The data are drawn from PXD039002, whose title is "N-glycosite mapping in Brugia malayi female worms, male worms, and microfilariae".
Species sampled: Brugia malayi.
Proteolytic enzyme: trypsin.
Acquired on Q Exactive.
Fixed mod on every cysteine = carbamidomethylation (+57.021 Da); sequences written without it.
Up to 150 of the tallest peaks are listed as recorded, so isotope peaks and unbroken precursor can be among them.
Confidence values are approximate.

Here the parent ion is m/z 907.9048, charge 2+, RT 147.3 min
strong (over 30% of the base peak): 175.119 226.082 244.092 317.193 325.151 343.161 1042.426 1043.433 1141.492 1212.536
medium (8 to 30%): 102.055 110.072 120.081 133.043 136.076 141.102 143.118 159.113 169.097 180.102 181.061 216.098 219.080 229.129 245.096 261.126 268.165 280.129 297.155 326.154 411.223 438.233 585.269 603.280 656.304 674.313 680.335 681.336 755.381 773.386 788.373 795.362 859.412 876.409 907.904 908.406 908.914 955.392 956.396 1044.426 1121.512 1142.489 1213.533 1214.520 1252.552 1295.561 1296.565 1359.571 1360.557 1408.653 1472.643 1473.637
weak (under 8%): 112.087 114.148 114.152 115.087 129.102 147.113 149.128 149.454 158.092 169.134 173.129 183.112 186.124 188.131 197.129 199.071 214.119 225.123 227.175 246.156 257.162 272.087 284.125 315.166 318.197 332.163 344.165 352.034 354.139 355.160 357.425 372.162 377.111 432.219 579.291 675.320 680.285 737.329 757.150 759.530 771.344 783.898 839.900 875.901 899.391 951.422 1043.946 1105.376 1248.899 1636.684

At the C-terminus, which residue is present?
R (arginine).

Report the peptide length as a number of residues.
Its length is 16 residues.

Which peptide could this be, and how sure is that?
#1 ENVLM(ox)AVSCDTFDAAR (very high)

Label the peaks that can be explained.
102.055 a1 | 112.087 imm. R-NH3 | 120.081 imm. F | 133.043 imm. C(cam) | 158.092 y1-NH3 | 175.119 y1 | 186.124 internal NV-CO | 214.119 internal NV | 216.098 a2 | 219.080 internal M(ox)A | 226.082 b2-H2O | 229.129 y2-NH3 | 244.092 b2 | 245.096 b2 M+1 | 246.156 y2 | 261.126 internal LM(ox) | 315.166 a3 | 317.193 y3 | 318.197 y3 M+1 | 325.151 b3-H2O | 326.154 b3-H2O M+1 | 332.163 internal LM(ox)A | 343.161 b3 | 344.165 b3 M+1 | 377.111 internal CDT | 432.219 y4 | 438.233 b4-H2O | 579.291 y5 | 585.269 b5-H2O | 603.280 b5 | 656.304 b6-H2O | 674.313 b6 | 675.320 b6 M+1 | 680.285 y12²⁺ | 680.335 y6 | 681.336 y6 M+1 | 755.381 b7-H2O | 773.386 b7 | 795.362 y7 | 875.901 precursor-CH4SO²⁺ | 876.409 precursor-CH4SO²⁺ M+1 | 899.391 precursor-NH3²⁺ | 907.904 precursor²⁺ | 908.406 precursor²⁺ M+1 | 908.914 precursor²⁺ M+2 | 955.392 y8 | 956.396 y8 M+1 | 1042.426 y9 | 1043.433 y9 M+1 | 1141.492 y10 | 1142.489 y10 M+1 | 1212.536 y11 | 1213.533 y11 M+1 | 1295.561 y12-CH4SO | 1296.565 y12-CH4SO M+1 | 1359.571 y12 | 1408.653 y13-CH4SO | 1472.643 y13 | 1473.637 y13 M+1

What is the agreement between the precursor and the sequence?
The computed m/z is 907.9060; the error is therefore -1.3 ppm.